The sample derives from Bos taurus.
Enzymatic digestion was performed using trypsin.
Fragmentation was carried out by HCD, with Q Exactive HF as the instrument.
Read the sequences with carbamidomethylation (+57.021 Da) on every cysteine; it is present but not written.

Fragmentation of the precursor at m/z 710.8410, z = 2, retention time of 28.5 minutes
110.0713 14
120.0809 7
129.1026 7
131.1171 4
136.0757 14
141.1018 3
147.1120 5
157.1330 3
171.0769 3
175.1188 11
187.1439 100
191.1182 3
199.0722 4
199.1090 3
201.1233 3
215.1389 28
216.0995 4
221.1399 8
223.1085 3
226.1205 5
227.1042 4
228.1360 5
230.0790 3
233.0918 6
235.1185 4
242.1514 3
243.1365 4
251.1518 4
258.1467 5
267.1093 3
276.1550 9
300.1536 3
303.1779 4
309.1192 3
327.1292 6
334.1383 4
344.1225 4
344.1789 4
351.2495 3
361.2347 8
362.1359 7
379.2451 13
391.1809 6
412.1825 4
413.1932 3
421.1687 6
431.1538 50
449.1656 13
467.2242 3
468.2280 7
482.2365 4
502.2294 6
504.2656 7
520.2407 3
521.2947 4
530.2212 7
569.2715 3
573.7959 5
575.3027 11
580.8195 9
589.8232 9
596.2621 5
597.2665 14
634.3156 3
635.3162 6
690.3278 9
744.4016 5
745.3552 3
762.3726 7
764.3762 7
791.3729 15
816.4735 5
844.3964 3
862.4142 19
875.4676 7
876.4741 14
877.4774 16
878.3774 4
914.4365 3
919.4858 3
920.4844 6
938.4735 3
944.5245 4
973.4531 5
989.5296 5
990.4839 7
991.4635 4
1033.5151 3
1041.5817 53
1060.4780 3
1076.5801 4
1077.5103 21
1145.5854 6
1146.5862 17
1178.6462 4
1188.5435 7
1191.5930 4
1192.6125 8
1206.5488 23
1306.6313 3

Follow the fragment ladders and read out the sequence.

Precursor m/z 710.8410 at 2+ works out to 1419.667 Da neutral mass.

y series, read from the C-terminus, beginning at water plus a proton (19.018):
y1 147.1120: +128.0942 = K
y2 276.1550: +129.0430 = E
y3 391.1809: +115.0259 = D
y4 504.2656: +113.0847 = L/I
y5 575.3027: +71.0371 = A
y6 690.3278: +115.0251 = D
y7 791.3729: +101.0451 = T
y8 862.4142: +71.0413 = A
y9 990.4839: +128.0697 = Q
y10 1077.5103: +87.0264 = S
y11 1206.5488: +129.0385 = E
The whole peptide (MH+) lies 214.13 above the last y ion, matching a gap that could be L/I + T

In the b series, reading runs from the N-terminus and begins at a proton (1.007):
b2 215.1389: +214.1316 = a gap that could be L/I + T
b3 344.1789: +129.0400 = E

From these steps alone: {214.1316}ESQATDALDEK. L is written for L/I.

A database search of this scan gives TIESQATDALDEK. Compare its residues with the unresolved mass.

214.1316 Da is TI, whose residues add up to 214.132.
Whole peptide: calculated 1419.673 Da, measured 1419.667.

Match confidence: 99%
Peak assignments:
129.1026  y(1)-H2O
147.1120  y(1)
187.1439  a(2)
215.1389  b(2)
258.1467  y(2)-H2O
276.1550  y(2)
300.1536  int DAL
344.1789  b(3)
391.1809  y(3)
504.2656  y(4)
575.3027  y(5)
690.3278  y(6)
791.3729  y(7)
844.3964  y(8)-H2O
862.4142  y(8)
973.4531  y(9)-NH3
990.4839  y(9)
1060.4780  y(10)-NH3
1077.5103  y(10)
1188.5435  y(11)-H2O
1206.5488  y(11)